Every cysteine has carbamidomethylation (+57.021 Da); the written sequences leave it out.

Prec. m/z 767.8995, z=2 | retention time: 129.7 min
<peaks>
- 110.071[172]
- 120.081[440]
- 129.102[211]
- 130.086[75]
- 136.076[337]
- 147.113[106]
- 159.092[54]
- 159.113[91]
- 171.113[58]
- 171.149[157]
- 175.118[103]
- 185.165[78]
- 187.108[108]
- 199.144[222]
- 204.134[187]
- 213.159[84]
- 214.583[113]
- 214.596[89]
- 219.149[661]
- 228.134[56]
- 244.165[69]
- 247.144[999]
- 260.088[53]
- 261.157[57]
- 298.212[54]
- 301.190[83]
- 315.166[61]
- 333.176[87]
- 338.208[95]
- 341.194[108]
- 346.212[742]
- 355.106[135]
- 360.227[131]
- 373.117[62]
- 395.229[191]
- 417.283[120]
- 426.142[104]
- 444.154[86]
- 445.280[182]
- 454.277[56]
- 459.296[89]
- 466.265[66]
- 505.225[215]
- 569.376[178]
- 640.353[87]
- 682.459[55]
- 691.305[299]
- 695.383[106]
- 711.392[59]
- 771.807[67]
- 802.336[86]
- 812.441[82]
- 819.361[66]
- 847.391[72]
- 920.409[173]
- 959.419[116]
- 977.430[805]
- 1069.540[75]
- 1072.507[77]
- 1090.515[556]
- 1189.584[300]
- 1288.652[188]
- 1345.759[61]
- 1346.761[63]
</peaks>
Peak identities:
  147.113 y1
  204.134 y2
  333.176 y3
  505.225 y5
  691.305 y6
  819.361 y7
  920.409 y8
  977.430 y9
  1090.515 y10
  1189.584 y11
  1288.652 y12
  247.144 b2
  346.212 b3
  445.280 b4
  129.102 y1-H2O
  130.086 y1-NH3
  187.108 y2-NH3
  315.166 y3-H2O
  802.336 y7-NH3
  959.419 y9-H2O
  1072.507 y10-H2O
  219.149 a2
  417.283 a4
  171.113 int(LG)
  171.149 int(VV-CO)
  185.165 int(VL-CO)
  199.144 int(VV)
  213.159 int(VL)
  298.212 int(VVV)
  120.081 F immonium
  159.092 W immonium
Possible peptides:
1. FVVVLGTQWGDEGK [0.99]
Molecular formula: C71H107N17O21
Calculated monoisotopic mass: 1533.7827 Da
Mass error: +1.1 ppm
Intensity explained: 70%
Measured neutral mass: 1533.784 Da

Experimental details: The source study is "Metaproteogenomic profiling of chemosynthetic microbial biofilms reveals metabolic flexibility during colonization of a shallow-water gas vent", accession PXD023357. The sample: organism: microbial mat metagenome (Epsilon- and Gammaproteobacteria); material: filamentous microbial biofilm; setting: shallow-water marine gas vent, about 3 m depth; extract: total protein, Laemmli buffer and urea, in-gel trypsin digest; method: label-free nanoLC-MS/MS, C18, Q Exactive HF, data-dependent acquisition. Protease for the digest: trypsin.